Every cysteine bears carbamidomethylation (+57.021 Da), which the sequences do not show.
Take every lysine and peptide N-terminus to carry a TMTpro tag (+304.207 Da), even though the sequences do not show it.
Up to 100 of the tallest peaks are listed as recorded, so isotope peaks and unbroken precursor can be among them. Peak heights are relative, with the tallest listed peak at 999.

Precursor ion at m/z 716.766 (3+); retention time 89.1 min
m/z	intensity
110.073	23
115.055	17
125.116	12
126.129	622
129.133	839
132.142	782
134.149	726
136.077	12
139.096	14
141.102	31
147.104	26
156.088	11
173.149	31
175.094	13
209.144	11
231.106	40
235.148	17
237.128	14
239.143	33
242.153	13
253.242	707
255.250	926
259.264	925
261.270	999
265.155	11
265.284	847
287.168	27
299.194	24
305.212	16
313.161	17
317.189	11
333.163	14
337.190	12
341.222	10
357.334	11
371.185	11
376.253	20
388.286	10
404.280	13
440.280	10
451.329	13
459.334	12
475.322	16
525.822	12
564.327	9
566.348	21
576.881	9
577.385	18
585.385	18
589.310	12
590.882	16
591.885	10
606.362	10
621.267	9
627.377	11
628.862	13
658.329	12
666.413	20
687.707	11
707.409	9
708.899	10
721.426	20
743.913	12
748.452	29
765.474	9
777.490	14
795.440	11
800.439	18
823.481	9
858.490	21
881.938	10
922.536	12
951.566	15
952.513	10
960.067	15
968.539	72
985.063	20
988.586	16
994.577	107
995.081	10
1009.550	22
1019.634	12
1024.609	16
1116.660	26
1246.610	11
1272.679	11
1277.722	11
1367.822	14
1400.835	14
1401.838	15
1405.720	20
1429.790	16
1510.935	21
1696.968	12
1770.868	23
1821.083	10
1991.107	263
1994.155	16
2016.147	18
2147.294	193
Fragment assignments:
y2 +DK 566.348
y4 +SF 800.439
y6 +PA 968.539
y7 +K 1400.835
b1 +V 404.280
b5 748.452
b6^2+ +K 590.882
b8-NH3^2+ 666.413
cleaved tag 305.212
reporter 126.129
reporter 129.133
reporter 132.142
reporter 134.149
y7 M+1 1401.838
Sequence: VTSGVKPASFDK
Chance of being right: 90%
Could also be: -
PTMs: only the fixed ones | Elemental formula: C79[13C]21H165N17[15N]6O27 | Explained intensity: 34% | Backbone bonds with an ion: 5 of 11 | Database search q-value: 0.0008 | Source protein: non-specific serine/threonine protein kinase (Wnk1, A0A9J7JQZ1) | Position in protein: 432-443 | Taxon: Cricetulus griseus

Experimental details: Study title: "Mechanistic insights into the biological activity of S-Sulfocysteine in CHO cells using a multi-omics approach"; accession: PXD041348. The biological source of the sample is Cricetulus griseus. The digest was prepared with trypsin. MS/MS acquired on timsTOF Pro.